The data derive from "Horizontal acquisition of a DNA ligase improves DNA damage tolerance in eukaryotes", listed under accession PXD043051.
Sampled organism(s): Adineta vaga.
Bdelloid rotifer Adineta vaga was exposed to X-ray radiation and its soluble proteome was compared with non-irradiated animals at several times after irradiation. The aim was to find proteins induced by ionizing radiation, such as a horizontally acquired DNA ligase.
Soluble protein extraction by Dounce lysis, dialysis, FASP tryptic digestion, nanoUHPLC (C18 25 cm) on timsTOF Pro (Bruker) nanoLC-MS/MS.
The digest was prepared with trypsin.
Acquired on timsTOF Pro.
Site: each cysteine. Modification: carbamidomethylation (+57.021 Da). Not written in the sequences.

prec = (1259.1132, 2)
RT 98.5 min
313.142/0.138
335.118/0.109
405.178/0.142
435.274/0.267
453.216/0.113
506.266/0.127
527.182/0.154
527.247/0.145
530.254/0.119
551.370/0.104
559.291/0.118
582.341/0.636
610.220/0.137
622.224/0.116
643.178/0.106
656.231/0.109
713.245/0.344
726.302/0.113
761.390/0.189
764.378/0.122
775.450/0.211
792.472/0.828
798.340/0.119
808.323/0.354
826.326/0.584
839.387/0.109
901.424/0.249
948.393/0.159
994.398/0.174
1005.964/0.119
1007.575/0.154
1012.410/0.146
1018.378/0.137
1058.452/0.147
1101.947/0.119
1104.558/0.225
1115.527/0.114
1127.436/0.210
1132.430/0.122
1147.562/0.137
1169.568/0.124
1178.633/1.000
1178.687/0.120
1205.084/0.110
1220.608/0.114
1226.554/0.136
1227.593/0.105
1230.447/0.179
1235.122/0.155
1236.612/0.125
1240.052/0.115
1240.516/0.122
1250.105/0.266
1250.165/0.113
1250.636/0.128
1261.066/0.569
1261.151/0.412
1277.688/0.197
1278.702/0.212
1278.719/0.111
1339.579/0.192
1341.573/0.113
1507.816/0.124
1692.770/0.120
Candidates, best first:
* M[Oxidation]YTDEGIWDLVGNNTPIFFLR: very strong, 99%
Formula: C116H169N27O34S
Mass error: +2.9 ppm
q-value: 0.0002
Neutral mass: 2516.212 Da
Matched peaks: 435.274 -> y3; 582.341 -> y4; 792.472 -> y6; 1007.575 -> y8; 1178.633 -> y10; 1277.688 -> y11; 527.182 -> b4; 656.231 -> b5; 713.245 -> b6; 826.326 -> b7; 1012.410 -> b8; 1127.436 -> b9; 1240.516 -> b10; 1339.579 -> b11; 775.450 -> y6-NH3; 808.323 -> b7-H2O; 994.398 -> b8-H2O; 798.340 -> a7; 1250.105 -> precursor-H2O 2+; 1278.702 -> y11 13C